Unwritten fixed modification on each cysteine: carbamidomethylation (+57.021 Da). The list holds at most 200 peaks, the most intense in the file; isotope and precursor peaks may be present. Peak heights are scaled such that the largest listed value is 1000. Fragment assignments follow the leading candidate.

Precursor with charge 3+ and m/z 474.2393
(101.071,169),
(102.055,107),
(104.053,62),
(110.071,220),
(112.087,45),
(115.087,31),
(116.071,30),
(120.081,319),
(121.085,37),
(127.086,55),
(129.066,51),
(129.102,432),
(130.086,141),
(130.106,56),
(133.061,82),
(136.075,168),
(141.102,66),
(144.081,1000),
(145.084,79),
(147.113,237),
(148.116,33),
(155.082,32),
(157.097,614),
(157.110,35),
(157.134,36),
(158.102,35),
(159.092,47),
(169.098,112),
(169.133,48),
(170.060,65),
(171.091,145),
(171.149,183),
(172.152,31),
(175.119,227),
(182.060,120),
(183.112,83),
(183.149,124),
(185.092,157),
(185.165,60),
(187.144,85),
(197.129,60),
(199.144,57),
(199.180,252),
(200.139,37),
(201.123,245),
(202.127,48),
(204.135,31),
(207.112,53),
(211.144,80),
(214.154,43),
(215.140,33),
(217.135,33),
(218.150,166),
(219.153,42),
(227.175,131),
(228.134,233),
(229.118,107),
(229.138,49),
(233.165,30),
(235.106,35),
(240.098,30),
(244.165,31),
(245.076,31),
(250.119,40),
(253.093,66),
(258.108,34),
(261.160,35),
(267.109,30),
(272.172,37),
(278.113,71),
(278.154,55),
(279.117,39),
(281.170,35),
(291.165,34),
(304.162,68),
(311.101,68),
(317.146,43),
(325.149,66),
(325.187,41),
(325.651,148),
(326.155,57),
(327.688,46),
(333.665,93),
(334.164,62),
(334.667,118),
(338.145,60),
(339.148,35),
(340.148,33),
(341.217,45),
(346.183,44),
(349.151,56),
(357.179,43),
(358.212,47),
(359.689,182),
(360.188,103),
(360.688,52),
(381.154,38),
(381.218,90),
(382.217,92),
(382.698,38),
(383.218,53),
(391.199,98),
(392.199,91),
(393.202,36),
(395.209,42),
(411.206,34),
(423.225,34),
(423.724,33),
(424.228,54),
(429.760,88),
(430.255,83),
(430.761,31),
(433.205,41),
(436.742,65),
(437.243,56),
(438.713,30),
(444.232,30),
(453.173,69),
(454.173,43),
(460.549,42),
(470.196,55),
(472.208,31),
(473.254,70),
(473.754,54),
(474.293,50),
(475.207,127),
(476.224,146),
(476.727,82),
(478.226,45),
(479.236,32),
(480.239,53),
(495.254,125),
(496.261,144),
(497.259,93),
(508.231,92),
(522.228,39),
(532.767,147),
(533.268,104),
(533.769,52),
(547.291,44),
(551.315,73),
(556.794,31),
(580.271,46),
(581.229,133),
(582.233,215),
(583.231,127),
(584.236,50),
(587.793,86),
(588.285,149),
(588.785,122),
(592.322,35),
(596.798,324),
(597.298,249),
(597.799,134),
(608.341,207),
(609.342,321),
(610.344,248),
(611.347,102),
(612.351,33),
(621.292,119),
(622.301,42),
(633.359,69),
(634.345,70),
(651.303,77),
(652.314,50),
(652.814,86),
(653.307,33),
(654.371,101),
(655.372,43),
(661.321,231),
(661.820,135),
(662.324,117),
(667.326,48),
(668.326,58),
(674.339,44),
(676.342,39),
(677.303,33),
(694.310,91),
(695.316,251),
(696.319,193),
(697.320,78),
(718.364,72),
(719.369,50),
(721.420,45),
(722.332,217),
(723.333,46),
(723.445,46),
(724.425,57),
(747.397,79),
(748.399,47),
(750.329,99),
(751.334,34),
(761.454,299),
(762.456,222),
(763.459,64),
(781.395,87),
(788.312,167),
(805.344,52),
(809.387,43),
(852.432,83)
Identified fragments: {"175.119": "y1", "346.183": "y5²⁺", "476.224": "y7²⁺", "532.767": "y8²⁺", "596.798": "y9²⁺", "661.321": "y10²⁺", "229.118": "b2", "357.179": "b3", "157.110": "y1-H2O", "674.339": "y5-NH3", "587.793": "y9-H2O²⁺", "588.285": "y9-NH3²⁺", "652.314": "y10-H2O²⁺", "201.123": "a2", "101.071": "imm Q", "102.055": "imm E", "104.053": "imm M", "112.087": "imm R-NH3", "159.092": "imm W", "202.127": "a2 13C", "476.727": "y7²⁺ 13C", "533.268": "y8²⁺ 13C", "533.769": "y8²⁺ 13C2", "588.785": "y9-NH3²⁺ 13C", "597.298": "y9²⁺ 13C", "597.799": "y9²⁺ 13C2", "661.820": "y10²⁺ 13C", "662.324": "y10²⁺ 13C2"}
Hits:
#1 VEQLMEWSSRR (90%)
Modifications: none | Error: +2.2 ppm | Source protein: Dolichyl-diphosphooligosaccharide--protein glycosyltransferase subunit TUSC3 (Tusc3, Q8BTV1) | Residues: 53-63

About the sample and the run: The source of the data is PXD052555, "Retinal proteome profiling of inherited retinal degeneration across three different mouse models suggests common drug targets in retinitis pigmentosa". Taxonomy: Mus musculus. The sample: material: retina; genotype: wild type; health: healthy; time: postnatal day 38; setting: dark rearing to postnatal day 28, then cyclic light rearing for 9 days; sex: female. The protease used was trypsin. Data were collected with HCD fragmentation on Q Exactive.